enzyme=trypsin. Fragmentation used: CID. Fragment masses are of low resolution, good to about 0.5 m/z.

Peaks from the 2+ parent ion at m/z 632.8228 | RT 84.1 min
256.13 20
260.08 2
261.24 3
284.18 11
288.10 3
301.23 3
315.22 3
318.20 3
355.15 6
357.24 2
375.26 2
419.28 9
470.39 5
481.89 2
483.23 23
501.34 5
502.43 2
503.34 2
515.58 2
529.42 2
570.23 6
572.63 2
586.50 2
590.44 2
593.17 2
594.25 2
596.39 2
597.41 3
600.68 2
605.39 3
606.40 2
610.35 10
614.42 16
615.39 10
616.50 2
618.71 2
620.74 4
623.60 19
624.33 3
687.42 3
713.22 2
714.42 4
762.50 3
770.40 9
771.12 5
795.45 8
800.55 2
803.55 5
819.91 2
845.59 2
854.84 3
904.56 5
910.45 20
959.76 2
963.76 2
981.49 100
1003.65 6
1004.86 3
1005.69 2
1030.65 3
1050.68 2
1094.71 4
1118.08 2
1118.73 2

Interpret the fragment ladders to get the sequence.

The 2+ precursor ion, m/z 632.8228, has neutral mass 1263.631 Da.

The y-ion series, read from the C-terminus, with a start of 19.018 (water plus a proton):
y2 260.08: +241.06 = maybe K/Q + L/I; order not shown
y3 375.26: +115.18 = D
y4 503.34: +128.08 = K/Q
y6 795.45: +292.11 = maybe E + Y; order not shown
y7 910.45: +115.00 = D
y8 981.49: +71.04 = A
y9 1094.71: +113.22 = L/I
Last y ion to MH+: 169.93 = L/I with the terminal +57.02

Stepping through the b ions from the N-terminus, beginning from a proton (1.007):
b2 284.18: +283.17 = maybe P + W; order not shown
b3 355.15: +70.97 = A
b4 470.39: +115.24 = D
b6 762.50: +292.11 = maybe E + Y; order not shown

Result: [+57.0215]-LLAD[292.11](K/Q)D[241.06], incomplete where a mass is shown. Read L as L or I.

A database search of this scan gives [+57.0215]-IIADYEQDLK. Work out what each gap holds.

- YE: calculated 292.106, observed 292.11
- LK: calculated 241.179, observed 241.06
Calculated mass 1263.635 Da; observed 1263.631 Da.

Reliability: strong
Assigned peaks: [(981.49, "y8"), (256.13, "a2"), (910.45, "y7"), (623.60, "p-H2O++"), (614.42, "y5-H2O"), (284.18, "b2"), (795.45, "y6"), (355.15, "b3"), (470.39, "b4"), (1094.71, "y9"), (762.50, "b6"), (605.39, "a5"), (503.34, "y4"), (375.26, "y3"), (260.08, "y2"), (357.24, "y3-H2O")]